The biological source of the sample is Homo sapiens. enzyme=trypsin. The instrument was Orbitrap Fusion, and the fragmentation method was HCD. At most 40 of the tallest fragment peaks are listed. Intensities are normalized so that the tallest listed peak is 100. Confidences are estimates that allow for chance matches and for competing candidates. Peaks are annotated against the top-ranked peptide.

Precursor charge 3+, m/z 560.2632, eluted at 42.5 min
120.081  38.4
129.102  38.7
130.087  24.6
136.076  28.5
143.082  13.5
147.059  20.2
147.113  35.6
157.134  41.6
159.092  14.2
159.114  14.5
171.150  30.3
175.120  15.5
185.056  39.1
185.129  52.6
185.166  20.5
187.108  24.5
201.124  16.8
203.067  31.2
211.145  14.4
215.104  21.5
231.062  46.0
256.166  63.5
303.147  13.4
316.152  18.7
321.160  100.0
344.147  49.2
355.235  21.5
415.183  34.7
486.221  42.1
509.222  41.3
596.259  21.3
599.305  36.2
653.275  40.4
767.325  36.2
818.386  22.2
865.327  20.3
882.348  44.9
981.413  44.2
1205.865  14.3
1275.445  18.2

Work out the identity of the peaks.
{"129.102": "y1-H2O", "130.087": "y1-NH3", "143.082": "int AA", "147.113": "y1", "157.134": "int IA-CO", "185.129": "int IA", "187.108": "int VD-CO", "203.067": "a2", "215.104": "int VD", "231.062": "b2", "256.166": "int IAA", "303.147": "y2-H2O", "316.152": "a3", "321.160": "y2", "344.147": "b3", "355.235": "int AALV", "415.183": "b4", "486.221": "b5", "509.222": "y4", "596.259": "y5", "599.305": "b6", "653.275": "y6", "767.325": "y7", "865.327": "y8-NH3", "882.348": "y8", "981.413": "y9"}

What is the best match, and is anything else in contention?
#1 DDIAALVVDNGSGMC[Propionamide]K 99%

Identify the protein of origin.
Actin, cytoplasmic 1 (ACTB, P60709), residues 3 to 18.

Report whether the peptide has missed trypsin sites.
The peptide contains none.